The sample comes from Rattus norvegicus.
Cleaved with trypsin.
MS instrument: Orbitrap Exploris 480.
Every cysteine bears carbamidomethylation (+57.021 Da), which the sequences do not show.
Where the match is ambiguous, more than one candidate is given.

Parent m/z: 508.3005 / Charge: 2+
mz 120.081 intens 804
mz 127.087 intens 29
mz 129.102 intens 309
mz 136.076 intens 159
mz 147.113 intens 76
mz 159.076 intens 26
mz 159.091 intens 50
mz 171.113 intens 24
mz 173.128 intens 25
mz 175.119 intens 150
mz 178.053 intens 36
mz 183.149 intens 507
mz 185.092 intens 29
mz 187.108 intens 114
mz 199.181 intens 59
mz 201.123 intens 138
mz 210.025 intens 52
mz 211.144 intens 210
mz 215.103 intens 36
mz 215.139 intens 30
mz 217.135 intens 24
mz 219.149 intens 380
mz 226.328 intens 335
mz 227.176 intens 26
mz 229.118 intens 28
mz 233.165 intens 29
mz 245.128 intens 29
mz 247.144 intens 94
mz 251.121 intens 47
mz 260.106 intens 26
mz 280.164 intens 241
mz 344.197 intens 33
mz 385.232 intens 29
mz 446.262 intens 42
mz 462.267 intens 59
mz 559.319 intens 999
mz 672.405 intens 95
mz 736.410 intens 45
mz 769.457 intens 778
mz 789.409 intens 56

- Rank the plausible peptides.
  - VFPLPSLSR, 99%

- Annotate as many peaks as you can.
  120.081 imm. F | 173.128 internal SL-CO | 175.119 y1+ | 183.149 internal PL-CO | 185.092 internal PS | 201.123 internal SL | 211.144 internal PL | 219.149 a2+ | 245.128 y2-NH3+ | 247.144 b2+ | 280.164 y5++ | 344.197 b3+ | 385.232 y7++ | 462.267 y4+ | 559.319 y5+ | 672.405 y6+ | 769.457 y7+

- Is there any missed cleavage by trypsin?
  No, none.

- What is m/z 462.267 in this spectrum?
  Assignment for m/z 462.267: y4+, i.e. the last 4 residues (SLSR), charge 1+.

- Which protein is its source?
  NADH dehydrogenase [ubiquinone] 1 alpha subcomplex subunit 13 (Yjefn3, A0ABK0LD16), residues 179 to 187.

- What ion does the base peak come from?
  m/z 559.319 is identified as y5+, representing the last 5 residues (PSLSR), charge 1+.